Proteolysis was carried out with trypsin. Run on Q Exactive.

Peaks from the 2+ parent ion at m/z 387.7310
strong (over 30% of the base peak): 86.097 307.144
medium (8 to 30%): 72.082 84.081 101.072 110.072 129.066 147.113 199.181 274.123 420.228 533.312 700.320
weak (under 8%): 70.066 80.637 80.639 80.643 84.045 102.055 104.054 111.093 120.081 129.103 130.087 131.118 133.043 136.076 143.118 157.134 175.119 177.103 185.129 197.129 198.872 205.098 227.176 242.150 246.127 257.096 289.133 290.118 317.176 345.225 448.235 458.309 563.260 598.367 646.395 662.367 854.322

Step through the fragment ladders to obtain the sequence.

The precursor has m/z 387.7310 and charge 2+, which gives a neutral mass of 773.447 Da.

y ions in order from the C-terminus, measured from water plus a proton (19.018):
y1 147.113: +128.095 = K
y2 307.144: +160.031 = C(+57.02)
y3 420.228: +113.084 = L/I
y4 533.312: +113.084 = L/I
y5 646.395: +113.083 = L/I
What remains between the final y ion and the whole peptide (MH+)? 128.06 = a gap, perhaps Q, or A + G

Reading from the N-terminal end, the b series starts at a proton (1.007):
b(n) 129.066: +128.059 = a gap, perhaps Q, or A + G
b(n) 242.150: +113.084 = L/I

What the steps support is <gap 128.059>LLLC(+57.02)K; they leave the rest open. Read L as L or I.

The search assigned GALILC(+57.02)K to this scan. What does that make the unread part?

- GA: calculated 128.059, observed 128.059
Whole peptide: calculated 773.447 Da, measured 773.447.

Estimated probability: 98%
Explained peaks: 147.113 y1; 307.144 y2; 420.228 y3; 533.312 y4; 646.395 y5; 129.066 b2; 242.150 b3; 129.103 y1-18; 130.087 y1-17; 289.133 y2-18; 290.118 y2-17; 101.072 a2; 157.134 int(AL-28); 185.129 int(AL); 199.181 int(LI-28); 227.176 int(LI); 246.127 int(LC(+57.02)-28); 274.123 int(LC(+57.02)); 84.081 imm. K-17; 86.097 imm. L/I; 133.043 imm. C(cam)